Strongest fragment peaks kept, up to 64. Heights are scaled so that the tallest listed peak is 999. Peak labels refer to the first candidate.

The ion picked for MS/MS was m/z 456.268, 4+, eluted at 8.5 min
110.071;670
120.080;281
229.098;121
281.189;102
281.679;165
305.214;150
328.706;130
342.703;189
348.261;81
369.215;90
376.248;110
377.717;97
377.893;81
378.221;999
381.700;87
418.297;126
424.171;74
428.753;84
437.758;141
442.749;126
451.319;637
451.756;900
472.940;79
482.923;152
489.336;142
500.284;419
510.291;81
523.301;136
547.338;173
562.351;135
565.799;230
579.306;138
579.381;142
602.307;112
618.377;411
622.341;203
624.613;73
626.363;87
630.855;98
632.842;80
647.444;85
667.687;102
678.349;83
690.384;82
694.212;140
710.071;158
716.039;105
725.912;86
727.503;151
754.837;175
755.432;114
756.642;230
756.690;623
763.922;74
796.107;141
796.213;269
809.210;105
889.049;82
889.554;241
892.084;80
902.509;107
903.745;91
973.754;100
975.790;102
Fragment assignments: {"y(1)": 451.319, "y(2)": 579.381, "b(1)": 376.248, "b(2)": 489.336, "b(3)": 618.377, "b(4)": 755.432, "b(4)(2+)": 378.221, "b(5)": 902.509, "b(5)(2+)": 451.756, "b(6)(2+)": 500.284, "b(7)(2+)": 565.799, "b(8)(2+)": 622.341, "y(2)-NH3": 562.351, "y(2)-NH3(2+)": 281.679, "b(4)-H2O(2+)": 369.215, "b(5)-H2O(2+)": 442.749, "a(1)": 348.261, "int PM": 229.098, "immonium H": 110.071, "immonium F": 120.080, "tag ion": 305.214}
Shortlist:
1. [+304.2071]-ALEHFPMLQK[+304.2071] [high, 99%]
PTMs: a TMTpro tag on the N-terminus and a TMTpro tag on K10
Elemental formula: C72[13C]14H138N16[15N]4O20S
Calculated monoisotopic mass: 1821.0468 Da
Matched intensity: 53%
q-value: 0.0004
From protein: Glycerol-3-phosphate dehydrogenase, mitochondrial (GPD2, P43304)
Location: 200-209
Order not fixed by the main ion series: none

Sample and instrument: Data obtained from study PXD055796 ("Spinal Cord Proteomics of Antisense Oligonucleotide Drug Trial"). Organism: Homo sapiens. Sample details: run type: fraction series; material: spinal cord tissue; extract: high-pH reversed-phase peptide fraction; fraction: 23. Cleaved with trypsin. Instrument: Orbitrap Astral (fragmentation by HCD).